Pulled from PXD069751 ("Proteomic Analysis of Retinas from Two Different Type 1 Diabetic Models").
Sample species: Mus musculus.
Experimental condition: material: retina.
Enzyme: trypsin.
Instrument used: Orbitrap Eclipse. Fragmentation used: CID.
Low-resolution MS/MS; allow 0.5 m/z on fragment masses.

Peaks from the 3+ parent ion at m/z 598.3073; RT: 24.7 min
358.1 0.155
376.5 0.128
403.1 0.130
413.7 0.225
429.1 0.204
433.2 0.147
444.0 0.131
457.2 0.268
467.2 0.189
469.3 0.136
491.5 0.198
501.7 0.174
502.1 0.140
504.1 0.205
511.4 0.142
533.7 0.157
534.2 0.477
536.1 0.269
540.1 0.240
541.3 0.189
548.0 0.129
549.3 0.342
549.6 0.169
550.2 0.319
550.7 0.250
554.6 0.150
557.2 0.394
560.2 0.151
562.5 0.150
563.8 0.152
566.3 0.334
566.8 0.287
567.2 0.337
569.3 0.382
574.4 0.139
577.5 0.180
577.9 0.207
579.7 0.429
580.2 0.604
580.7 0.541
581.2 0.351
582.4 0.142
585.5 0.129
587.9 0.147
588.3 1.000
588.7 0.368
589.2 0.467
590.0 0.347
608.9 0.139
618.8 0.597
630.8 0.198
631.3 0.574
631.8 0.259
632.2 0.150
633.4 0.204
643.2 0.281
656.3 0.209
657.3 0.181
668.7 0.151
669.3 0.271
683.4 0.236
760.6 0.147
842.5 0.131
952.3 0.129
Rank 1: VVHGLQETSGEVKPPSE
How sure: 90%
Modifications: none; Molecular formula: C77H125N21O28; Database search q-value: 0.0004
Fragment ions:
  429.1 y4
  557.2 y5
  569.3 b11++
  580.2 y11++
  618.8 b12++
  656.3 y6
  842.5 y8